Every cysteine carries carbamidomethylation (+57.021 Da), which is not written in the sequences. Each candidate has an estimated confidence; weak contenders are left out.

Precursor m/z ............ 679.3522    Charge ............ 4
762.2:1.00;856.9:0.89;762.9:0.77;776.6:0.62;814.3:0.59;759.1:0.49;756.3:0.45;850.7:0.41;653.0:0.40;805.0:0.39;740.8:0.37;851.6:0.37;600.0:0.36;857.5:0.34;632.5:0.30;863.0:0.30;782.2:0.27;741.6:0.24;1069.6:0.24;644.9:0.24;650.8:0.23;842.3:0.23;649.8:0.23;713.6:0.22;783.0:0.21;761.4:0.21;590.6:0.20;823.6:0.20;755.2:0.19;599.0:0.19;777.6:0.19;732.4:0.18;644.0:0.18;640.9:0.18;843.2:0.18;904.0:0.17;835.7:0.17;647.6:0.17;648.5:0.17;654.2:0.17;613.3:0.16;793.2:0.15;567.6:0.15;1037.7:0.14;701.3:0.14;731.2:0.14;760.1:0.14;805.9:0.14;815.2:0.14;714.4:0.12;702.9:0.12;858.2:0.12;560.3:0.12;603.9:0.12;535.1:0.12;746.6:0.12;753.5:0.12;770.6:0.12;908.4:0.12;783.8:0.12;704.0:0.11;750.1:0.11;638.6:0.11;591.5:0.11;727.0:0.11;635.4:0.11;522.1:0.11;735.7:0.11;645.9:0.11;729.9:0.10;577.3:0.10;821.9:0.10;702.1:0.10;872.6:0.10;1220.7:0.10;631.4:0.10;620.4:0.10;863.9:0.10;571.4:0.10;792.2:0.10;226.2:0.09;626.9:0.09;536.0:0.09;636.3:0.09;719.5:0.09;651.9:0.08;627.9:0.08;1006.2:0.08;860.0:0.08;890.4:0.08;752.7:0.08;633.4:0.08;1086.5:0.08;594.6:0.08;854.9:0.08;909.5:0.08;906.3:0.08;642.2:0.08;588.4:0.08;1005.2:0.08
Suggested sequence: TSNKPLM(+15.99)IIHHLDECPHSQ(+0.98)ALKK (0.85)
PTMs: oxidation on M7 and deamidation on Q19
Monoisotopic mass: 2713.3680 Da
Mass error: +4.3 ppm
Backbone bonds with an ion: 12 of 22
From protein: Anterior gradient protein 2 homolog (AGR2, O95994)
Location: 67-89
Organism: Homo sapiens
Measured neutral mass: 2713.380 Da
Residues the ladder does not order: T1-N3, P5-L6, M7-I9, C15-S18, Q19-A20
Fragment annotation: y5 (588.4), y9 (1069.6), y10^2+ (600.0), y14^2+ (850.7), y17^2+ (1037.7), y19^3+ (762.2), y20^3+ (805.0), b11^2+ (644.9), b12^2+ (701.3), b13^2+ (759.1), b14^2+ (823.6), b20^3+ (776.6), b21^2+ (1220.7), b22^3+ (856.9)

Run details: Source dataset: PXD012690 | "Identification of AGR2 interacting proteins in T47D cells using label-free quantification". Organism: Homo sapiens. Sample details: strain: T47D; material: cell lysate pull-down eluate; medium: DMEM high glucose with 10% fetal bovine serum. Proteins were cut into peptides with trypsin. Instrument used: LTQ Orbitrap Velos. Fragmentation used: CID. Fragment masses are of low resolution, good to about 0.5 m/z.